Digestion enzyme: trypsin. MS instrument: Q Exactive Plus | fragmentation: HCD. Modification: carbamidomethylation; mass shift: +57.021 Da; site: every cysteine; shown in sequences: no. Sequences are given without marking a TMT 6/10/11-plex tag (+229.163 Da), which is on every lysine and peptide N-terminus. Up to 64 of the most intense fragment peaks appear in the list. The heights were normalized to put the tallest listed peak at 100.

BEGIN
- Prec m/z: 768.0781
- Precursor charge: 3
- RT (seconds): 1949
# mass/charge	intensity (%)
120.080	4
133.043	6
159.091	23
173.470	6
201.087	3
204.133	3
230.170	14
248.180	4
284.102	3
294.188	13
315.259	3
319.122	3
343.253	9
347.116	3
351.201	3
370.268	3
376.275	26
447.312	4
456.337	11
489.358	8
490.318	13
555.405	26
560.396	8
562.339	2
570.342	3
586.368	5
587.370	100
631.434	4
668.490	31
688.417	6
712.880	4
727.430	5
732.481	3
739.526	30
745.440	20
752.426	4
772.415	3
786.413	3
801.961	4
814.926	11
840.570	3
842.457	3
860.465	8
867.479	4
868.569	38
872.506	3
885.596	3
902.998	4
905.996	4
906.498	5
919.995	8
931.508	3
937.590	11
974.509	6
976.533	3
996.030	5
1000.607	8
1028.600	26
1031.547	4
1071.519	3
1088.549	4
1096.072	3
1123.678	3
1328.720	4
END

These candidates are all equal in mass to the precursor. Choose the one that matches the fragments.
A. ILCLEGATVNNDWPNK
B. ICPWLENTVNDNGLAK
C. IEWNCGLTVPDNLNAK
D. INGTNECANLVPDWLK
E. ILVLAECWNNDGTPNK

Answer: E (ILVLAECWNNDGTPNK). The b and y ions that match come to 6 for A, 5 for B, 4 for C, 3 for D and 17 for E.

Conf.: 99%
Fragment annotation: 376.275 (y_1); 490.318 (y_2); 587.370 (y_3); 294.188 (y_3²⁺); 688.417 (y_4); 745.440 (y_5); 860.465 (y_6); 974.509 (y_7); 1088.549 (y_8); 343.253 (b_1); 456.337 (b_2); 555.405 (b_3); 668.490 (b_4); 739.526 (b_5); 868.569 (b_6); 1028.600 (b_7); 1328.720 (b_9); 570.342 (y_3-NH3); 727.430 (y_5-H2O); 842.457 (y_6-H2O); 1071.519 (y_8-NH3); 315.259 (a_1); 840.570 (a_6); 1000.607 (a_7); 201.087 (int(AE)); 319.122 (int(CW-CO)); 347.116 (int(CW)); 133.043 (C(cam) immonium); 159.091 (W immonium); 230.170 (cleaved tag)